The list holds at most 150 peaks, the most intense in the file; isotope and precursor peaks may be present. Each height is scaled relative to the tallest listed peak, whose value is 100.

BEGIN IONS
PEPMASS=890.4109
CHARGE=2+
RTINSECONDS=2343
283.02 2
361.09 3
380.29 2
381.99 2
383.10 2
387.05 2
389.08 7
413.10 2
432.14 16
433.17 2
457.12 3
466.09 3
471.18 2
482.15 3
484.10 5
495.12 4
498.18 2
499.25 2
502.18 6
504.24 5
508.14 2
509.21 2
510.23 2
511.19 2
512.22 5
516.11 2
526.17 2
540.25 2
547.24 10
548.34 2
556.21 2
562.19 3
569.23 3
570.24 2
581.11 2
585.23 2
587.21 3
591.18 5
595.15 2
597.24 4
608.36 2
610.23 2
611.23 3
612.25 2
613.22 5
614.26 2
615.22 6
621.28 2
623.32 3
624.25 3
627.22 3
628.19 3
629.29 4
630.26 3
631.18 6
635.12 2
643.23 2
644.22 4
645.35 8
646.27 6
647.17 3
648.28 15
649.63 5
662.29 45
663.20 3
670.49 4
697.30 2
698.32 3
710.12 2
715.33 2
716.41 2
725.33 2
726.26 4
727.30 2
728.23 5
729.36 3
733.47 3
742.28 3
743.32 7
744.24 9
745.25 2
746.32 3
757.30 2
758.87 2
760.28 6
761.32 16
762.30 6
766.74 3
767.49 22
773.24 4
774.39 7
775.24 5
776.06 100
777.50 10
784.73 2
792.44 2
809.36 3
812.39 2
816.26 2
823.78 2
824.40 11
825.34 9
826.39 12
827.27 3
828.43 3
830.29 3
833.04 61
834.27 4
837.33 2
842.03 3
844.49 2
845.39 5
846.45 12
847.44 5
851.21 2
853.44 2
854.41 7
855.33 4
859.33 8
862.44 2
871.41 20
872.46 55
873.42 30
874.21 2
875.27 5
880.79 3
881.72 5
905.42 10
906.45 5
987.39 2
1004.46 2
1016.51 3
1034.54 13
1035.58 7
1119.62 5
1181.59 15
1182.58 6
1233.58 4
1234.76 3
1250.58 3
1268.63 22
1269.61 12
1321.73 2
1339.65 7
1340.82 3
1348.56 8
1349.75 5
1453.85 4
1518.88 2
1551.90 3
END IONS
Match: DNPNASFEEKTDAVSR
Assignment confidence: very strong
Molecular formula: C73H114N22O30
Calculated mass: 1778.8071 Da
Precursor error: +0.1 ppm
Matched intensity: 38%
Backbone bonds with an ion: 12 of 15
Source protein: Glyoxylase-like metal-dependent hydrolase (Beta-lactamase superfamily II) (HNR31_002097, A0A7V9Z7D7)
Position in protein: 259-274
Protein's organism: Thermaerobacillus caldiproteolyticus
Annotation: 361.09 = y3, 432.14 = y4, 547.24 = y5, 648.28 = y6, 905.42 = y8, 1034.54 = y9, 1181.59 = y10, 1268.63 = y11, 1339.65 = y12, 776.06 = y14²⁺, 833.04 = y15²⁺, 512.22 = b5, 746.32 = b7, 875.27 = b8, 1004.46 = b9, 1233.58 = b11, 1348.56 = b12, 1016.51 = y9-H2O, 1250.58 = y11-H2O, 495.12 = b5-NH3, 728.23 = b7-H2O, 484.10 = a5, 433.17 = y4 isotope, 548.34 = y5 isotope, 906.45 = y8 isotope, 1035.58 = y9 isotope, 1182.58 = y10 isotope, 1234.76 = b11 isotope, 1269.61 = y11 isotope, 1340.82 = y12 isotope, 1349.75 = b12 isotope

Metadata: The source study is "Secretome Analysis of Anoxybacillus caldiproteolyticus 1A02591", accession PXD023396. The sample was prepared from Thermaerobacillus caldiproteolyticus. Sample details: strain: 1A02591; material: culture supernatant (secretome); medium: casein medium (0.3% casein, 0.2% yeast extract, artificial seawater, pH 7.5); time: 12 h growth at 55°C; extract: TCA/acetone precipitated proteins, trypsin digest; genome: JAEILW000000000. Protease used: trypsin. Run on LTQ Orbitrap Elite, fragmented with CID. Fragment masses are of low resolution, good to about 0.5 m/z.